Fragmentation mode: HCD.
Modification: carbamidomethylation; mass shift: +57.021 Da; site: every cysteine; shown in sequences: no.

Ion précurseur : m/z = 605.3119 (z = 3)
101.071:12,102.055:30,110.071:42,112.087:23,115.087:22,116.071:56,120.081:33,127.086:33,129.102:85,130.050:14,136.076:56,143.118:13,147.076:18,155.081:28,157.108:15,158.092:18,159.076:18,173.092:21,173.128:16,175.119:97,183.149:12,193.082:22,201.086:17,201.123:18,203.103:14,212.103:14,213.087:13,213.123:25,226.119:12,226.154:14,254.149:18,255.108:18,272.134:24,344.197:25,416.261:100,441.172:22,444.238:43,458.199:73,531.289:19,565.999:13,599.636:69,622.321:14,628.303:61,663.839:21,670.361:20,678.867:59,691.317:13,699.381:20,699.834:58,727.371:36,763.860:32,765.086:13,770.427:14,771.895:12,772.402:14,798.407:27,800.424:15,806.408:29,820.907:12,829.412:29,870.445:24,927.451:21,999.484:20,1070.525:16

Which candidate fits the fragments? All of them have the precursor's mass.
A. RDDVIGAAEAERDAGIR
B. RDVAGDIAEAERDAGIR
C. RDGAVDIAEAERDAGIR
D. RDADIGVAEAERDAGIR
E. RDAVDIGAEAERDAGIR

Selected: D, RDADIGVAEAERDAGIR. Totals of matched b and y ions: 13 for A, 13 for B, 13 for C, 17 for D and 14 for E.

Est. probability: 99%
Ions assigned:
| m/z | ion |
|---|---|
| 102.055 | imm. E |
| 112.087 | imm. R-NH3 |
| 157.108 | y(1)-H2O |
| 158.092 | y(1)-NH3 |
| 173.092 | internal AE-CO |
| 175.119 | y(1) |
| 201.086 | internal AE |
| 255.108 | b(2)-NH3 |
| 272.134 | b(2) |
| 344.197 | y(6) 2+ |
| 416.261 | y(4) |
| 441.172 | b(4)-NH3 |
| 444.238 | y(8) 2+ |
| 458.199 | b(4) |
| 531.289 | y(5) |
| 599.636 | prec-NH3 3+ |
| 622.321 | y(12) 2+ |
| 628.303 | b(6) |
| 670.361 | y(6)-NH3 |
| 678.867 | y(13) 2+ |
| 691.317 | b(13)-NH3 2+ |
| 699.381 | a(7) |
| 699.834 | b(13) 2+ |
| 727.371 | b(7) |
| 763.860 | b(15) 2+ |
| 771.895 | y(15) 2+ |
| 772.402 | y(15) 2+ isotope |
| 798.407 | b(8) |
| 829.412 | y(16) 2+ |
| 870.445 | y(8)-NH3 |
| 927.451 | b(9) |
| 999.484 | y(9)-NH3 |
| 1070.525 | y(10)-NH3 |